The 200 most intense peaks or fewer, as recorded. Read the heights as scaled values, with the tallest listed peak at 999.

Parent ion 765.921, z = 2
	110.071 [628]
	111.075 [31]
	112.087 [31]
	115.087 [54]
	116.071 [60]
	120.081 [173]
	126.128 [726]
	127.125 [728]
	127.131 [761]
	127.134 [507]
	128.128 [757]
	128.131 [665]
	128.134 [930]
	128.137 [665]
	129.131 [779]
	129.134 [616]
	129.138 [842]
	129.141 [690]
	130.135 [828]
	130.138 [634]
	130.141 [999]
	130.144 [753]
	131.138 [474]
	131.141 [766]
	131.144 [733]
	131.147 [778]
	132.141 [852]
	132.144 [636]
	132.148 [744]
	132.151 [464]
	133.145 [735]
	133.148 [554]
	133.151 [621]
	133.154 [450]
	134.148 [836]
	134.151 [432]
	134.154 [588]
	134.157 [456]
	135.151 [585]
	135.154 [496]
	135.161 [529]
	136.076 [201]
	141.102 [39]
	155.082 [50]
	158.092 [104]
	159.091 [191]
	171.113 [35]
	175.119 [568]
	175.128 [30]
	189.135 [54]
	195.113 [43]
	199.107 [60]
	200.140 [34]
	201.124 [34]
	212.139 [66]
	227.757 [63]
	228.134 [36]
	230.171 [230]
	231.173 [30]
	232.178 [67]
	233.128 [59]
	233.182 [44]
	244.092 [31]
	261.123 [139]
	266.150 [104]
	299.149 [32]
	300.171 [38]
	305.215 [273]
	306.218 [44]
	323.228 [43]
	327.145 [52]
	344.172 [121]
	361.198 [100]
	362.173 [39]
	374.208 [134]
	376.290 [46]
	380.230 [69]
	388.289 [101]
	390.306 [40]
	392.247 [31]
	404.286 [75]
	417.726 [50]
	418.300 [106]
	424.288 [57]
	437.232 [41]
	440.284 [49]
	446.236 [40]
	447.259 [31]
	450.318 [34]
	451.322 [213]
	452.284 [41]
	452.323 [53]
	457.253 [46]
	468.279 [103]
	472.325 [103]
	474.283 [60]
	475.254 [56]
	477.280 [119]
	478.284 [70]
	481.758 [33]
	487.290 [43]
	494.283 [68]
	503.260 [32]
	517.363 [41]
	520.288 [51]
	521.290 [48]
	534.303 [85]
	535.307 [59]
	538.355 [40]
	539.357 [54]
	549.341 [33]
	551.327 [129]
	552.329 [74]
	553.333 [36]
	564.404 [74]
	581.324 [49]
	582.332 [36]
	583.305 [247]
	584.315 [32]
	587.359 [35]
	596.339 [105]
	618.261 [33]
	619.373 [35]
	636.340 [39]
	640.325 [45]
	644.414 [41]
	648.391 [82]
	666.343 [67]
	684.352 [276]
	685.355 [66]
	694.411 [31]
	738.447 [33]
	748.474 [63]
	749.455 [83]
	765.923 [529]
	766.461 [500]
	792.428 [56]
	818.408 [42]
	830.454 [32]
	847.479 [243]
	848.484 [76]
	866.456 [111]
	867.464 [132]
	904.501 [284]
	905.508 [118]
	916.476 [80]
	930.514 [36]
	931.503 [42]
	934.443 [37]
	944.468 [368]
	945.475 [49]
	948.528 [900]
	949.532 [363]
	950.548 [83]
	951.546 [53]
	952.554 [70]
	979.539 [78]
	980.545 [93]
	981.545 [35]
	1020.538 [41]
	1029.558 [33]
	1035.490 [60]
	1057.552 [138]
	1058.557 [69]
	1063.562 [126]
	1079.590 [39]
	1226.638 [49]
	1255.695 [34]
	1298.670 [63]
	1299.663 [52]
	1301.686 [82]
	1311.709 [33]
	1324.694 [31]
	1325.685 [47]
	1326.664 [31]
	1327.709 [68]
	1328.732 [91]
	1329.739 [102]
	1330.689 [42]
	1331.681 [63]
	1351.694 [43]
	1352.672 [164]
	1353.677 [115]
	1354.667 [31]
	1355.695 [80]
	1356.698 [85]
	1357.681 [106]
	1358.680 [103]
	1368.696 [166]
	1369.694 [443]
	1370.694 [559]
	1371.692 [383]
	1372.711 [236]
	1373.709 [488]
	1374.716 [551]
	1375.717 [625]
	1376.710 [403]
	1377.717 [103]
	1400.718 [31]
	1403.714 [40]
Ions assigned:
112.087  immonium R-NH3
126.128  reporter ion
127.125  reporter ion
127.131  reporter ion
127.134  reporter ion
128.128  reporter ion
128.131  reporter ion
128.134  reporter ion
128.137  reporter ion
129.131  reporter ion
129.134  reporter ion
129.138  reporter ion
129.141  reporter ion
130.135  reporter ion
130.138  reporter ion
130.141  reporter ion
130.144  reporter ion
131.138  reporter ion
131.141  reporter ion
131.144  reporter ion
131.147  reporter ion
132.141  reporter ion
132.144  reporter ion
132.148  reporter ion
132.151  reporter ion
133.145  reporter ion
133.148  reporter ion
133.151  reporter ion
133.154  reporter ion
134.148  reporter ion
134.151  reporter ion
134.154  reporter ion
134.157  reporter ion
135.151  reporter ion
135.154  reporter ion
135.161  reporter ion
136.076  immonium Y
158.092  y_1-NH3
159.091  immonium W
175.119  y_1
305.215  intact tag
306.218  intact tag+i
344.172  y_2-NH3
361.198  y_2
362.173  internal-TPY
374.208  internal-PYI
440.284  a_1
457.253  y_3-NH3
468.279  b_1
474.283  y_3
475.254  internal-TPYI
487.290  internal-PYII
583.305  b_2
587.359  y_4
666.343  b_3-H2O
684.352  b_3
685.355  b_3+i
830.454  y_6-NH3
847.479  y_6
848.484  y_6+i
916.476  a_5
930.514  y_7-H2O
931.503  y_7-NH3
944.468  b_5
945.475  b_5+i
948.528  y_7
949.532  y_7+i
1029.558  a_6
1057.552  b_6
1058.557  b_6+i
1063.562  y_8
Candidate peptides: {"[TMTpro]-YDTPYIIWR": "firm"}
Formula: C68[13C]7H108N14[15N]2O18
Monoisotopic mass: 1529.8203 Da
Matched intensity: 69%
Backbone bonds with an ion: 7 of 8
Protein match: GRAM domain-containing protein 4 (GRAMD4, Q6IC98)
Location: 386-394
Precursor neutral mass: 1529.827 Da
Order not shown by the fragments: P4-Y5

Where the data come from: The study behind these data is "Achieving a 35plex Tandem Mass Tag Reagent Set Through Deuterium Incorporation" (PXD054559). Taxon: Homo sapiens. Recorded for this sample: material: cells. Proteolysis was carried out with trypsin. The peptide ions were fragmented by HCD.